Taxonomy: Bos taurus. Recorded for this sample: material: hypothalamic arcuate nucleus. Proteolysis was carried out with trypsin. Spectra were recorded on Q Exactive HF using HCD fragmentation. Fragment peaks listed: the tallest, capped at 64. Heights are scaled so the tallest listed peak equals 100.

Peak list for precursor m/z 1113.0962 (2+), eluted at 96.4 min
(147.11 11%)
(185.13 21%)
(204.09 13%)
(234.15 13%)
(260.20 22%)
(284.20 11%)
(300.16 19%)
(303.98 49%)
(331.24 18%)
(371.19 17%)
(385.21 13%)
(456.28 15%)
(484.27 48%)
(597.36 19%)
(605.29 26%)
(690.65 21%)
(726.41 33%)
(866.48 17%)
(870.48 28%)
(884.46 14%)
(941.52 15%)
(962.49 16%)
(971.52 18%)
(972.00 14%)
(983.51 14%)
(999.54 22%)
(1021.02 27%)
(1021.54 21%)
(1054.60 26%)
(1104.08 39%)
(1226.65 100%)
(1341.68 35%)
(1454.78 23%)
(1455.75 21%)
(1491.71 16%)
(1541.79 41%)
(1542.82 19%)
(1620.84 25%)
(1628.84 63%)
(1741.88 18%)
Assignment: LAVEALSSLDGDLAGRYYALK
Match confidence: almost certain, 99%
Runners-up: none
PTMs: none; Molecular formula: C100H161N25O32; Precursor error: +1.8 ppm; Intensity explained: 67%; Bond coverage: 14 of 20; Protein: Creatine kinase B-type (CKB, Q5EA61); Location: 157-177; Protein's organism: Bos taurus; Order taken from the database: L1-A2, E4-A5, G11-D12, G15-Y18
Peak identities: 1226.65 = y11 | 1628.84 = y15 | 484.27 = b5 | 1541.79 = y14 | 1104.08 = p-H2O^2 | 1341.68 = y12 | 870.48 = y7 | 1021.02 = y19^2 | 1054.60 = y9 | 1454.78 = y13 | 999.54 = b10 | 260.20 = y2 | 185.13 = b2 | 300.16 = internal AVE | 597.36 = b6 | 971.52 = y18^2 | 331.24 = y3 | 371.19 = internal AVEA | 962.49 = y18-H2O^2 | 456.28 = a5 | 941.52 = y8 | 983.51 = b19^2 | 147.11 = y1 | 284.20 = b3